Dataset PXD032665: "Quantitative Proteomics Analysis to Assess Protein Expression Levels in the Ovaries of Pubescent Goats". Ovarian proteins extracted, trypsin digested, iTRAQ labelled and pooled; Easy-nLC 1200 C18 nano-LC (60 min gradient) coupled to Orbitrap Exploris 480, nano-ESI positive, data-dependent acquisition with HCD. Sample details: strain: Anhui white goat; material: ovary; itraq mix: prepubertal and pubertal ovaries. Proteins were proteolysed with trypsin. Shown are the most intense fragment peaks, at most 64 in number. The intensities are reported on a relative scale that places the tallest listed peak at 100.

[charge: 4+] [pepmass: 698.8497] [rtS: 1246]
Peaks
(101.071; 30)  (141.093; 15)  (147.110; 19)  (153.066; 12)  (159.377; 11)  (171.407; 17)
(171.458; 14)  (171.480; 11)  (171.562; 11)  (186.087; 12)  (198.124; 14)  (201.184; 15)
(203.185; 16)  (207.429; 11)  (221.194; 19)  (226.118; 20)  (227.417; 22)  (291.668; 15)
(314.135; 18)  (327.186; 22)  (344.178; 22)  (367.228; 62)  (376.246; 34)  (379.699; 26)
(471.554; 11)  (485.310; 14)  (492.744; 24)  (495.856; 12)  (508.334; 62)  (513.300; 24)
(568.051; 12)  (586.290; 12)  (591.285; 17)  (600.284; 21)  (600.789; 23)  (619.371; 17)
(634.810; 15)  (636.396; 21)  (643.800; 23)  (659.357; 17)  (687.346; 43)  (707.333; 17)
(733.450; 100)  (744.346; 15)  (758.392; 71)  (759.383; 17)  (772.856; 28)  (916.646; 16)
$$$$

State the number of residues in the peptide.
Residues: 23.

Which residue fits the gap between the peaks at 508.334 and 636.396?
It works out to 128.062, which fits glutamine (Q) (residue mass 128.059).

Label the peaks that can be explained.
- 733.450: y4
- 758.392: b4
- 367.228: y4^2+
- 508.334: y2
- 687.346: b3
- 376.246: b1
- 101.071: Imm-Q
- 772.856: b13^2+
- 379.699: b4^2+
- 513.300: b2
- 492.744: b6^2+
- 600.789: b8^2+ isotope
- 643.800: b9^2+
- 344.178: b3^2+
- 636.396: y3
- 600.284: b8^2+
- 226.118: internal PQ
- 314.135: internal PES
- 707.333: b11-17^2+
- 619.371: y3-17
- 659.357: a3
- 591.285: b8-18^2+
- 634.810: b9-18^2+
- 744.346: b12^2+
- 485.310: a2
- 198.124: internal PQ-28
- 186.087: internal QG

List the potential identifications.
[+304.2054]-AHC[+71.0371]APESQSSGGGAQGSTAPQGK[+304.2054] (prob. 0.90)